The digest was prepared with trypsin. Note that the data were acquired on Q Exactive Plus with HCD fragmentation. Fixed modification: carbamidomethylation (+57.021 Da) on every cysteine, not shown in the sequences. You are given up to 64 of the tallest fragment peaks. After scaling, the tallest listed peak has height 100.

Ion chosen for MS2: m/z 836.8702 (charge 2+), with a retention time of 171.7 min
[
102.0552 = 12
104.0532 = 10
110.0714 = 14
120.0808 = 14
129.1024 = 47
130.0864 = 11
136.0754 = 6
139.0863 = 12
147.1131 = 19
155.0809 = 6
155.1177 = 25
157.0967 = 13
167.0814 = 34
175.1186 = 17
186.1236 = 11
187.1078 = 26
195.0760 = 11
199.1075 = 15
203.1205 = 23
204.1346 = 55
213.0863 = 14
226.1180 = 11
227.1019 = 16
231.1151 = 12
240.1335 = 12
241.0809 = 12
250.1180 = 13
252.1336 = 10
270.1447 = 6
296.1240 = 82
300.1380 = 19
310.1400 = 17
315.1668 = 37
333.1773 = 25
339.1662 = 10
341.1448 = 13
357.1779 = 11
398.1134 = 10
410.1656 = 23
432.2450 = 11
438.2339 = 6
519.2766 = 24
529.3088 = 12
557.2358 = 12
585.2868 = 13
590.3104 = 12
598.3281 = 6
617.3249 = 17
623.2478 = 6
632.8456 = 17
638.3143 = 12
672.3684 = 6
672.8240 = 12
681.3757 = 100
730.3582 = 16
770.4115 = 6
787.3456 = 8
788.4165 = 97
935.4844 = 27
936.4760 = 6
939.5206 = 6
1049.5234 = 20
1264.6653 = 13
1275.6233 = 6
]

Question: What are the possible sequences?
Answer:
- VMS[Phospho]PENFPTASVEGK 99%

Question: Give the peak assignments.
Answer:
ion	m/z
Imm-E	102.0552
Imm-M	104.0532
Imm-F	120.0808
y1-H2O	129.1024
y1-NH3	130.0864
y1	147.1131
y2-H2O	186.1236
y2-NH3	187.1078
internal PT	199.1075
a2	203.1205
y2	204.1346
internal PE	227.1019
b2	231.1151
internal PTA-H2O	252.1336
internal PTA	270.1447
b3-H3PO4	300.1380
y3-H2O	315.1668
y3	333.1773
internal PEN	341.1448
internal PTAS	357.1779
b3	398.1134
y4	432.2450
y5	519.2766
internal PTASVE	585.2868
y6	590.3104
y12++	638.3143
y13-H3PO4++	672.8240
y8-H2O	770.4115
y8	788.4165
y9	935.4844
y10	1049.5234
y12	1275.6233

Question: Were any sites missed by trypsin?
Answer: Count: 0.

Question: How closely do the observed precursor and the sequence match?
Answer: Using the theoretical m/z of 836.8680, one obtains an error of +2.6 ppm.

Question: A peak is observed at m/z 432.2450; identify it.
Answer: The identity of the m/z 432.2450 peak is y4: the last 4 residues (VEGK), charge 1+.

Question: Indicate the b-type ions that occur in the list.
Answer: b2 and b3.